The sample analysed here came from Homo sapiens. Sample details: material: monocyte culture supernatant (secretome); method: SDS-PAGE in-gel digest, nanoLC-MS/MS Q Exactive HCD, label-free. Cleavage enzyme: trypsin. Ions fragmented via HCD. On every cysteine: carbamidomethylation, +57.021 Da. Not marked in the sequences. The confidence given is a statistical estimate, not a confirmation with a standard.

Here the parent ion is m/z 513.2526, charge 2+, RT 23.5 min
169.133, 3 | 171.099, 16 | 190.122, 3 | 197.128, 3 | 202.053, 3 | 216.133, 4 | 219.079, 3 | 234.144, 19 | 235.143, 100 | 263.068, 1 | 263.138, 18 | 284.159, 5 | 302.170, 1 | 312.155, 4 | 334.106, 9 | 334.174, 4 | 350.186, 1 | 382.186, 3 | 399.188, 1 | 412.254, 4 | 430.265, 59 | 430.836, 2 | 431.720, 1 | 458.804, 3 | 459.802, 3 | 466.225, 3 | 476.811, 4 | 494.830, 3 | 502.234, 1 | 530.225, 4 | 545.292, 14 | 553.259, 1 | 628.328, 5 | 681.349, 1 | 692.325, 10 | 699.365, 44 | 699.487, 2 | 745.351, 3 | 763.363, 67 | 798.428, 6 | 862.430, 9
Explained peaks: y2 +SK = 234.144 | y4 +PV = 430.265 | y5 +D = 545.292 | y6 +M[+15.9949] = 692.325 | y7 +A = 763.363 | y7(2+) = 382.186 | y8 +V = 862.430 | y8(2+) = 431.720 | b2 +YV = 263.138 | b3 +A = 334.174 | y2-18 = 216.133 | y4-18 = 412.254 | y6-64 = 628.328 | y7-64 = 699.365 | y7-18 = 745.351 | y7-64(2+) = 350.186 | y8-64 = 798.428 | a2 = 235.143 | internal PV-28 = 169.133 | internal PV = 197.128 | internal AM[+15.9949] = 219.079 | internal M[+15.9949]D = 263.068 | internal PVS = 284.159 | internal DPV = 312.155 | internal AM[+15.9949]D = 334.106 | internal DPVS = 399.188
Interpretation: YVAM[+15.9949]DPVSK - firm
Modifications: oxidation on M4
Formula: C45H72N10O15S
Monoisotopic mass: 1024.4899 Da
Error: +0.7 ppm
Share of listed intensity explained: 89%
Backbone bonds with an ion: 6 of 8
From protein: Tumor necrosis factor-inducible gene 6 protein (TNFAIP6, P98066)
Position in protein: 244-252
Species: Homo sapiens
Observed mass: 1024.491 Da
Order not fixed by the main ion series: P6-V7, S8-K9